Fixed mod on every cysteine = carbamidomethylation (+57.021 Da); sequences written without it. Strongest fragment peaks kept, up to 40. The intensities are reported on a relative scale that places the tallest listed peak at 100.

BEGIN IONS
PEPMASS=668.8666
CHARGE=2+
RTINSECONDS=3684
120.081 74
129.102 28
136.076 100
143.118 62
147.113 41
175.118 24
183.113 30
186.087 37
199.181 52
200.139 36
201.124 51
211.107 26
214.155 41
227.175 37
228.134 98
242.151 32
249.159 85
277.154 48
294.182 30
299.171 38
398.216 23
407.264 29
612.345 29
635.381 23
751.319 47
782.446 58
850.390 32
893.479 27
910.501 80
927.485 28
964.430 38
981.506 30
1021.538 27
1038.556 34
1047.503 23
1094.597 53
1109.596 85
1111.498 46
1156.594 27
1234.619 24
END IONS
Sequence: LNAQQFEVLFK
Match probability: 99%
Alternatives: none found
Modified residues: none | Molecular formula: C63H97N15O17 | Theoretical neutral mass: 1335.7187 Da | Mass error: -0.0 ppm | Explained intensity: 47% | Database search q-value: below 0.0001 | Neutral mass: 1335.719 Da
Annotated peaks:
mz,ion
120.081,imm F
129.102,y1-H2O
147.113,y1
186.087,int(NA)
200.139,a2
211.107,b2-NH3
228.134,b2
277.154,y2-NH3
294.182,y2
299.171,b3
407.264,y3
635.381,y5
782.446,y6
893.479,y7-NH3
910.501,y7
1021.538,y8-NH3
1038.556,y8
1109.596,y9

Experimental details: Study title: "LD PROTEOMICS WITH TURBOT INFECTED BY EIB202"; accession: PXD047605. The sample analysed here came from Scophthalmus maximus. Experimental condition: material: liver lipid droplets; time: 48 hours post-injection; treatment: PBS injection (control). Peptides were generated by digestion with trypsin. Note that the data were acquired on Q Exactive HF with HCD fragmentation.